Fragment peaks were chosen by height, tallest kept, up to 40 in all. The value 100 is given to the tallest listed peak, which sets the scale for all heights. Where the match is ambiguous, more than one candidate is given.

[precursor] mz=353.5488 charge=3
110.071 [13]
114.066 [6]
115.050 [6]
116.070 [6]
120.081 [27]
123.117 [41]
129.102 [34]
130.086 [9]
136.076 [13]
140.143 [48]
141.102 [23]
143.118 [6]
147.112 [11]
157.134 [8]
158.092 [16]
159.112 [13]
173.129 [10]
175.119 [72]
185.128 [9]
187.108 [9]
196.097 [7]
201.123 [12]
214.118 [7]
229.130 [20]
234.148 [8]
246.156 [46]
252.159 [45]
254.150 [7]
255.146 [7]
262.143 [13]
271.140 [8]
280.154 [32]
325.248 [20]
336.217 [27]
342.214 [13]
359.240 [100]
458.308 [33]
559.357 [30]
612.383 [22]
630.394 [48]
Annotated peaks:
y1 +R: 175.12
y2 +A: 246.16
y3 +L: 359.24
y4 +V: 458.31
y5 +T: 559.36
y6 +A: 630.39
b2 +VS: 187.11
y1-NH3: 158.09
y2-NH3: 229.13
y3-NH3: 342.21
y6-H2O: 612.38
a2: 159.11
int LA-CO: 157.13
int TV-CO: 173.13
int LA: 185.13
int TV: 201.12
Putative peptide: VSK(+114.04)ATVLAR - 99%
Modified residues: a diglycine remnant of ubiquitin on K3; Molecular formula: C45H83N15O14; Theoretical neutral mass: 1057.6244 Da; Error: +0.2 ppm; Intensity explained: 52%; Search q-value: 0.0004; Order not fixed by the main ion series: V1-S2

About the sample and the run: Sampled organism(s): Mus musculus. Experimental condition: material: liver tissue; health: normal tissue. The sample was digested using trypsin. MS2 spectra: HCD, acquired on Orbitrap Fusion.